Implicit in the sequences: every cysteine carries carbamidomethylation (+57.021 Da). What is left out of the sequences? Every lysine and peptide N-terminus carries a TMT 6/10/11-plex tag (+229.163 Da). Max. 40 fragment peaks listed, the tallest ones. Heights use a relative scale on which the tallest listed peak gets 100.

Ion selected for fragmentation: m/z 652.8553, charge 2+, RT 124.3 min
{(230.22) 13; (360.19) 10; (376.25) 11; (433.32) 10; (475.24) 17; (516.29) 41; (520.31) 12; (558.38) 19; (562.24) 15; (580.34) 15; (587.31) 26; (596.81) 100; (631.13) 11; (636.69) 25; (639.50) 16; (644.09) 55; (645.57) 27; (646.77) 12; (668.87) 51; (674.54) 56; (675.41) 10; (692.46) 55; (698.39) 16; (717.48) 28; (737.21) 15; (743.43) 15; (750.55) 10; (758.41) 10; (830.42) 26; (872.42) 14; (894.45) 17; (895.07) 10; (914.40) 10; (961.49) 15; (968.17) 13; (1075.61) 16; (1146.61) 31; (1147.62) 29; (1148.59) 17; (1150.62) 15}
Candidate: NMSYFGK, secure
Mods: only the fixed ones; Elemental formula: C54[13C]8H95N11[15N]2O15S; Monoisotopic mass: 1303.7000 Da; Mass error: -3.1 ppm; Explained intensity: 21%; Cleavages seen: 6 of 6; Taxon: Rattus norvegicus; Stretches of unproven order: none
Explained peaks:
* 376.25 = y1
* 433.32 = y2
* 580.34 = y3
* 743.43 = y4
* 830.42 = y5
* 961.49 = y6
* 475.24 = b2
* 562.24 = b3
* 872.42 = b5
* 644.09 = precursor-18^2

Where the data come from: The material is from Rattus norvegicus. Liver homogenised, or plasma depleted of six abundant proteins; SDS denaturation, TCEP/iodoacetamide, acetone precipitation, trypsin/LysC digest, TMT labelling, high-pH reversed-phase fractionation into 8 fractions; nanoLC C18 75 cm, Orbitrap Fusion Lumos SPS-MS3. Recorded for this sample: strain: Han Wistar (RjHan:WI); time: 12 weeks on diet; diet: CDAA and CSAA animals mixed in one TMT plex. Protease: trypsin. Spectra were acquired by CID fragmentation; the instrument was Orbitrap Fusion Lumos. Fragment tolerance: 0.5 m/z.